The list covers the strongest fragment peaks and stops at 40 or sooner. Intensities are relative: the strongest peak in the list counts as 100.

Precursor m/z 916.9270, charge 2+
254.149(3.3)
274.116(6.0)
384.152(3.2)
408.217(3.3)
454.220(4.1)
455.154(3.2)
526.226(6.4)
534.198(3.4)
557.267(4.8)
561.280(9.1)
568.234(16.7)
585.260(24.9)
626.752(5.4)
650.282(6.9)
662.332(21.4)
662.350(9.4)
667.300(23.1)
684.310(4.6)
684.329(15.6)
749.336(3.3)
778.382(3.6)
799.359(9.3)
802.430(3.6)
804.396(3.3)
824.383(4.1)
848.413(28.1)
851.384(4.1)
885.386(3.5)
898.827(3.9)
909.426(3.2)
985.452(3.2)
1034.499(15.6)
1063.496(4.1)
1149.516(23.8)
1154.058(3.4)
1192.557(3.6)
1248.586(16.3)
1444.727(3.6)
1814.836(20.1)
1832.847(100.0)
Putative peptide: NADGNLVDWWTADDLK
Reliability: 90%
Molecular formula: C81H117N21O28
From protein: Endothelin-converting enzyme/putative endopeptidase (SAMN05444388_108136, A0A1M5RHI3)
Taxon: Flavobacterium johnsoniae
Neutral mass: 1831.839 Da
Termini: one end was not made by the enzyme
Order not shown by the fragments: N1-A2, D3-L6, A12-K16
Peaks accounted for: 455.154 b5-NH3, 557.267 a6, 561.280 y5, 568.234 b6-NH3, 585.260 b6, 662.332 y6, 667.300 b7-NH3, 684.329 b7, 799.359 b8, 824.383 y14(2+), 848.413 y7, 851.384 y15-NH3(2+), 1034.499 y8, 1149.516 y9, 1248.586 y10, 1832.847 precursor

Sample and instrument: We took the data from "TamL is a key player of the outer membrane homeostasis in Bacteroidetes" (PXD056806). This one is from Flavobacterium johnsoniae. Outer membrane or OMV proteins digested by FASP with trypsin; nanoLC (C18 Aurora 25 cm, 60 min gradient) on timsTOF Pro with DDA-PASEF. Sample details: medium: CYE medium. Protein cleavage by trypsin. Instrument = timsTOF Pro.